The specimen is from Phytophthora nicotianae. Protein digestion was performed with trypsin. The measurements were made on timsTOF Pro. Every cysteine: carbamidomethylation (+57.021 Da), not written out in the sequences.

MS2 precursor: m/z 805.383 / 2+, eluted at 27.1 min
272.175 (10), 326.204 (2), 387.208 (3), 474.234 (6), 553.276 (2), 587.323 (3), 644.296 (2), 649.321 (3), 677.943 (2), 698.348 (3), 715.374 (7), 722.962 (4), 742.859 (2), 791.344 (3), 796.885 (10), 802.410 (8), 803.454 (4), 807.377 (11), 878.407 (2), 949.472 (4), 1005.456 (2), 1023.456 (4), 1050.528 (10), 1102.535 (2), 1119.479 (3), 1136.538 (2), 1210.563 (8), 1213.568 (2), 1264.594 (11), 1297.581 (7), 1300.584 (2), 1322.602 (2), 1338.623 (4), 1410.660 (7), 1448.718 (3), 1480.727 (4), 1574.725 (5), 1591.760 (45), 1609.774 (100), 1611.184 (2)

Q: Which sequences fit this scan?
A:
1. QALSCTFSQLSDPR (0.99)

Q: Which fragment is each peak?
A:
y2: 272.175
y3: 387.208
y4: 474.234
y5: 587.323
y6-NH3: 698.348
y6: 715.374
b7-NH3: 791.344
precursor-NH3²⁺: 796.885
y7: 802.410
y8: 949.472
b9-H2O: 1005.456
b9: 1023.456
y9: 1050.528
b10: 1136.538
y10: 1210.563
y11: 1297.581
b12: 1338.623
y12: 1410.660
precursor: 1609.774

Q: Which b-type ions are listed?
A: b9, b10 and b12.

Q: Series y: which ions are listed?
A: y2, y3, y4, y5, y6, y7, y8, y9, y10, y11 and y12.

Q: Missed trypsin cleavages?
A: It has none.